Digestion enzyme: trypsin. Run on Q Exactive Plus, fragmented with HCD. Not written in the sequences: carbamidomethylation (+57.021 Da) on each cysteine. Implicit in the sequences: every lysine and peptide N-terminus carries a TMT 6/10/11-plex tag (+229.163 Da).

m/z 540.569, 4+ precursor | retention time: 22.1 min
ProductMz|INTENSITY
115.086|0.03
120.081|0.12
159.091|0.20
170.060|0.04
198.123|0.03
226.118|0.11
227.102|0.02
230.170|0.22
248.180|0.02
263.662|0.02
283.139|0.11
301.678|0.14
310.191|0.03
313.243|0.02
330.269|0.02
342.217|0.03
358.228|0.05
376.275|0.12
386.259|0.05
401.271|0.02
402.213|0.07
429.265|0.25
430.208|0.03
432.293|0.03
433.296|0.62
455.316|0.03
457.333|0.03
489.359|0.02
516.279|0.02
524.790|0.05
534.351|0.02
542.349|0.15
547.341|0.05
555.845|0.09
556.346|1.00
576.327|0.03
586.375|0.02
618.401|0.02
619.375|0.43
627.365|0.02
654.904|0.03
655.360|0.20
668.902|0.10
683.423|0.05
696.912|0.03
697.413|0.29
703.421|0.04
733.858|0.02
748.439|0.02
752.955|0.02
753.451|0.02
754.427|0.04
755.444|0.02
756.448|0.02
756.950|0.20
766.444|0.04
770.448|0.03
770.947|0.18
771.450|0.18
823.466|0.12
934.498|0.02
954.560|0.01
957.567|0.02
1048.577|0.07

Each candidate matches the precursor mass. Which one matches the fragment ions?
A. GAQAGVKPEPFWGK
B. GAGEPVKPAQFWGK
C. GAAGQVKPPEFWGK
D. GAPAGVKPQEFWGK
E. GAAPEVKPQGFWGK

E, i.e. GAAPEVKPQGFWGK.

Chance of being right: 99%
Explained peaks: immonium F (120.081); immonium W (159.091); internal PQ-CO (198.123); internal PQ (226.118); internal PE (227.102); intact tag (230.170); internal PQG (283.139); y3-NH3^2+ (301.678); y3^2+ (310.191); b2 (358.228); y1 (376.275); a3 (401.271); b3 (429.265); internal PQGF (430.208); y2 (433.296); internal KP (455.316); internal VK (457.333); y7-NH3^2+ (516.279); y7^2+ (524.790); b7-H2O^2+ (547.341); b7^2+ (556.346); internal EVK (586.375); y3 (619.375); a5 (627.365); b5 (655.360); b9^2+ (668.902); internal PEVK (683.423); b10^2+ (697.413); y8^2+ (703.421); y9^2+ (752.955); y9^2+ M+1 (753.451); b6 (754.427); y4 (766.444); b11^2+ (770.947); b11^2+ M+1 (771.450); y5 (823.466); y6-NH3 (934.498); y7 (1048.577)